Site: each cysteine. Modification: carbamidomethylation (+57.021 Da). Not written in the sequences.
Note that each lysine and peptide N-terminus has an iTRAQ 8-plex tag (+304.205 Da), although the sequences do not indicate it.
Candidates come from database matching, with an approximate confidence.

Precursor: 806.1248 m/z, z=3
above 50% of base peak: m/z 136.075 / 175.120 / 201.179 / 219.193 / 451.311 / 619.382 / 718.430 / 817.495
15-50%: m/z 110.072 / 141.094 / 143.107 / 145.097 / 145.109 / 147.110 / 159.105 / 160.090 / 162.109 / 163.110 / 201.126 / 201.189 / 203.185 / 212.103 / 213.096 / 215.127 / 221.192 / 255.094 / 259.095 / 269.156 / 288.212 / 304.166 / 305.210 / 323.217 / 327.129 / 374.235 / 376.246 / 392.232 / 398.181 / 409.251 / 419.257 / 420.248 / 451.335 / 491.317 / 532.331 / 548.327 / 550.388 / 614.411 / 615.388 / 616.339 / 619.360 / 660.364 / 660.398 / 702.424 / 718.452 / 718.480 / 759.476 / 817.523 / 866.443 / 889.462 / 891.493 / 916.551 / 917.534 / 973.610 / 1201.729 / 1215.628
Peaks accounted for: 136.08 is immonium Y | 451.31 is y1 | 491.32 is b2 | 548.33 is b3 | 619.38 is b4 | 718.43 is b5 | 817.50 is b6 | 891.49 is y4 | 973.61 is b8 | 1201.73 is b10
Match: SVGAVVVGIDPNINYYK, 0.99
PTMs: only the fixed ones | Molecular formula: C97[13C]14H178N26[15N]2O31 | Calculated mass: 2415.3623 Da | Precursor mass error: -4.0 ppm | Bond coverage: 9 of 16 | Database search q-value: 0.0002 | Neutral mass: 2415.353 Da

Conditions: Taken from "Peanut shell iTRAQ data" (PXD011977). Sampled organism(s): Arachis hypogaea. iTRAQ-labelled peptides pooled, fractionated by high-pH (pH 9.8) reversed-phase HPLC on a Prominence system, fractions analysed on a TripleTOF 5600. Conditions of this sample: run type: fraction series; material: shell; extract: high-pH reversed-phase peptide fraction; itraq channels: mixed treatment conditions. Digestion: trypsin. The instrument used was TripleTOF 5600.